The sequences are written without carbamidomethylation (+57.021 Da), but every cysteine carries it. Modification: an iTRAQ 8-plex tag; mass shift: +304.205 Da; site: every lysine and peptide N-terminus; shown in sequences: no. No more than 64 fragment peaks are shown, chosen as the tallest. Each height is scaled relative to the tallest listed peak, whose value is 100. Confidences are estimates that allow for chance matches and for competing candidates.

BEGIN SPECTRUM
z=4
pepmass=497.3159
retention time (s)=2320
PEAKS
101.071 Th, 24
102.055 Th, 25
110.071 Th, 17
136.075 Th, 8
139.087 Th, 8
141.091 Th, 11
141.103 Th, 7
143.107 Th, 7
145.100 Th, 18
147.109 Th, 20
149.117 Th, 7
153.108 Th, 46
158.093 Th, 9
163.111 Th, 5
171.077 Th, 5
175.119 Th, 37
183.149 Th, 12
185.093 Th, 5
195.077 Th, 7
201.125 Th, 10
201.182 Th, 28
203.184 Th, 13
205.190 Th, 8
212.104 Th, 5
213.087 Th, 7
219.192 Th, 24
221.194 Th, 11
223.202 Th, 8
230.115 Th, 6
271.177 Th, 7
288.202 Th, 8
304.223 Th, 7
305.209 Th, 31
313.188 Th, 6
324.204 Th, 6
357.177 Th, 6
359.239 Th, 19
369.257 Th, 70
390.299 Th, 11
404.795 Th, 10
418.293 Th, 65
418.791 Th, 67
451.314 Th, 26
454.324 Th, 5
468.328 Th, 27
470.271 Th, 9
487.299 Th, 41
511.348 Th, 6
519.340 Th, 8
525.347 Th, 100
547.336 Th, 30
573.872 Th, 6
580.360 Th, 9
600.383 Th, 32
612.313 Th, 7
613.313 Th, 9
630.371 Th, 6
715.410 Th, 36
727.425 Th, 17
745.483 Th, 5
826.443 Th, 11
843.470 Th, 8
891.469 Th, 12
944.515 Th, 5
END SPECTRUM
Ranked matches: {"KVVNPLFEK": "99%"}
Modifications: only the fixed ones | Formula: C72[13C]21H156N21[15N]3O22 | Monoisotopic mass: 1985.2442 Da | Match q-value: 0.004 | Order not fixed by the main ion series: none
Labelled peaks: y1 451.314, y2 580.360, y3 727.425, y8^4 313.188, b1^2 369.257, b2^2 418.791, b3^2 468.328, b4^2 525.347, b5^2 573.872, immonium E 102.055, intact tag 305.209

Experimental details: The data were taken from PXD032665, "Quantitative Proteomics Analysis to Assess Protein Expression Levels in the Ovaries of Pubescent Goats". The sample material stems from Capra hircus. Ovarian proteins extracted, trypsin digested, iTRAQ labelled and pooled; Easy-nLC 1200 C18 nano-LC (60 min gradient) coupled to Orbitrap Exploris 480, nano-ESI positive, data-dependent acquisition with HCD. Recorded for this sample: strain: Anhui white goat; material: ovary; itraq mix: prepubertal and pubertal ovaries. Proteolysis: trypsin.